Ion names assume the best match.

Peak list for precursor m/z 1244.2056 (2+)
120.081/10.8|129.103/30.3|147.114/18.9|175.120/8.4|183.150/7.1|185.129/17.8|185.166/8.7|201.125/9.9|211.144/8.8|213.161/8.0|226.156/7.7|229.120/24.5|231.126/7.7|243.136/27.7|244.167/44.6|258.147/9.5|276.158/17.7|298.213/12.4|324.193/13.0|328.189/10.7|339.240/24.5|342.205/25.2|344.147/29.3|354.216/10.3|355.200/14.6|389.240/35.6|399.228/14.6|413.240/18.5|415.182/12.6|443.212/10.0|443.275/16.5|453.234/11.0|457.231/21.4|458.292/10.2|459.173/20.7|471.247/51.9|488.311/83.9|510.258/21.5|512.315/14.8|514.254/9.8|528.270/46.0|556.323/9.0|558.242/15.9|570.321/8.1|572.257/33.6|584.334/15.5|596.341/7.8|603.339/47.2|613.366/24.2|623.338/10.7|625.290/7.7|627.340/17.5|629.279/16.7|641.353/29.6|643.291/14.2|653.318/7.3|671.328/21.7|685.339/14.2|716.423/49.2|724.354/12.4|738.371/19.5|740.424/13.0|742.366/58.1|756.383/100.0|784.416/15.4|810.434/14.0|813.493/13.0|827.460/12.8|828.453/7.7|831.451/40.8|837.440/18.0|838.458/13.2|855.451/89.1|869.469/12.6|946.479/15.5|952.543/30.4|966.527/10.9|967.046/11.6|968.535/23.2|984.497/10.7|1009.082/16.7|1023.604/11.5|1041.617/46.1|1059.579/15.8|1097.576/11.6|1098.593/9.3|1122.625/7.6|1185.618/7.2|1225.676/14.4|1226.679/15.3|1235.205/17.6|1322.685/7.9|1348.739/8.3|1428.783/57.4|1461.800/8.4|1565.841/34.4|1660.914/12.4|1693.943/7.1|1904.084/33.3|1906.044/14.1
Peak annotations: 120.08 (imm(F)) | 129.10 (y_1-H2O) | 147.11 (y_1) | 201.13 (a_2) | 226.16 (y_2-H2O) | 229.12 (b_2) | 244.17 (y_2) | 258.15 (internal-SLG) | 324.19 (b_3-H2O) | 339.24 (internal-PIK) | 342.21 (b_3) | 354.22 (y_3-H2O) | 355.20 (y_3-NH3) | 453.23 (b_4-H2O) | 471.25 (b_4) | 584.33 (b_5) | 596.34 (y_6-NH3) | 613.37 (y_6) | 813.49 (y_8) | 952.54 (y_17^2) | 966.53 (b_17^2) | 1009.08 (y_18^2) | 1041.62 (b_9-H2O) | 1122.63 (b_20^2) | 1235.21 (p-H2O^2) | 1428.78 (y_13) | 1565.84 (y_14) | 1693.94 (y_15) | 1904.08 (y_17)
Candidate peptides:
  EVIELPIKHPELFESLGIAQPK	near certain, 99%
Share of listed intensity explained: 31% | Order not shown by the fragments: E1-V2, P6-I7, P10-E14, S15-L16, I18-Q20

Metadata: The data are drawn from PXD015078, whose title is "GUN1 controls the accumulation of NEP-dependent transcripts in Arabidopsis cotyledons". The sample originates from Arabidopsis thaliana. Conditions of this sample: strain: Col-0; genotype: wild type; material: seedlings (cotyledons); treatment: lincomycin; time: 6 days after sowing; extract: soluble protein fraction. Digestion enzyme: trypsin. Note that the instrument was Q Exactive.